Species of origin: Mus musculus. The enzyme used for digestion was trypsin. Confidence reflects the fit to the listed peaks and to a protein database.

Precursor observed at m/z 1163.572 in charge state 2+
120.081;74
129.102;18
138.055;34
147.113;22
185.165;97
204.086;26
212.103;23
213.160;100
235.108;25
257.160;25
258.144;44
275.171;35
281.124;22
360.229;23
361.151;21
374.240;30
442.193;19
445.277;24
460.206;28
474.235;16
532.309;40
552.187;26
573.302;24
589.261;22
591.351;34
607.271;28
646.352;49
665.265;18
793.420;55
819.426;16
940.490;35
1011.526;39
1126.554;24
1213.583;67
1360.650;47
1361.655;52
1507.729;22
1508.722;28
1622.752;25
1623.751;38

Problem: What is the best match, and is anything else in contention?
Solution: VIFSGSLDFFSDAFFNSAVQK
Confidence in the match: confident

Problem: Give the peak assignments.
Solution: y1 +K (147.113); y2 +Q (275.171); y3 +V (374.240); y4 +A (445.277); y5 +S (532.309); y6 +N (646.352); y7 +F (793.420); y8 +F (940.490); y9 +A (1011.526); y10 +D (1126.554); y11 +S (1213.583); y12 +F (1360.650); y13 +F (1507.729); y14 +D (1622.752); b2 +VI (213.160); b3 +F (360.229); b8 (819.426); y1-18 (129.102); y2-18 (257.160); y2-17 (258.144); b6-18 (573.302); a2 (185.165); internal-FS (235.108); imm F (120.081); y12 isotope (1361.655); y13 isotope (1508.722); y14 isotope (1623.751)

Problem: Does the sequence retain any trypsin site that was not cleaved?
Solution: Zero missed sites.

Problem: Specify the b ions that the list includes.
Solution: b2, b3 and b8.